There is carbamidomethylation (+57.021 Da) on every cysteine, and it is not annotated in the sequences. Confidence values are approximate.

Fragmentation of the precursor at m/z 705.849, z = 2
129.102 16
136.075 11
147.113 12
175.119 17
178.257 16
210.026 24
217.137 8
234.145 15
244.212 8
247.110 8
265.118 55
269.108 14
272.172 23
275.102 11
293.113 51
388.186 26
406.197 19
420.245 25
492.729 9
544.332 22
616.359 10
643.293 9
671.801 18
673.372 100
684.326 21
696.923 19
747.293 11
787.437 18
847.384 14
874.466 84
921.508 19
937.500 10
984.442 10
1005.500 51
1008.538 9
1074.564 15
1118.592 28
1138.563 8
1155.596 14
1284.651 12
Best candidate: EYLMSNGPVSVSK
P(correct): 0.99
Other possibilities: none found
Theoretical neutral mass: 1409.6861 Da; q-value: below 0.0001; Protein match: 2-acylglycerol O-acyltransferase 1 (Mogat1, Q91ZV4); Protein positions: 154-166; Protein's organism: Mus musculus; Measured neutral mass: 1409.683 Da
Fragment annotation:
129.102 16 y(1)-18
136.075 11 Imm-Y
147.113 12 y(1)
175.119 17 ?
178.257 16 ?
210.026 24 ?
217.137 8 ?
234.145 15 y(2)
244.212 8 ?
247.110 8 ?
265.118 55 a(2)
269.108 14 ?
272.172 23 ?
275.102 11 b(2)-18
293.113 51 b(2)
388.186 26 b(3)-18
406.197 19 b(3)
420.245 25 y(4)
492.729 9 ?
544.332 22 ?
616.359 10 y(6)
643.293 9 ?
671.801 18 ?
673.372 100 ?
684.326 21 ?
696.923 19 ?
747.293 11 ?
787.437 18 y(8)
847.384 14 ?
874.466 84 y(9)
921.508 19 ?
937.500 10 ?
984.442 10 ?
1005.500 51 y(10)
1008.538 9 ?
1074.564 15 ?
1118.592 28 y(11)
1138.563 8 ?
1155.596 14 ?
1284.651 12 ?

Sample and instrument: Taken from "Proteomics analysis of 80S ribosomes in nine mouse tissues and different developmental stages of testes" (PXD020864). The sample derives from Mus musculus. Sample conditions: material: kidney; time: adult; extract: 80S ribosome (monosome) proteins. Digestion: trypsin. Fragmentation: HCD; instrument: Orbitrap Fusion Lumos.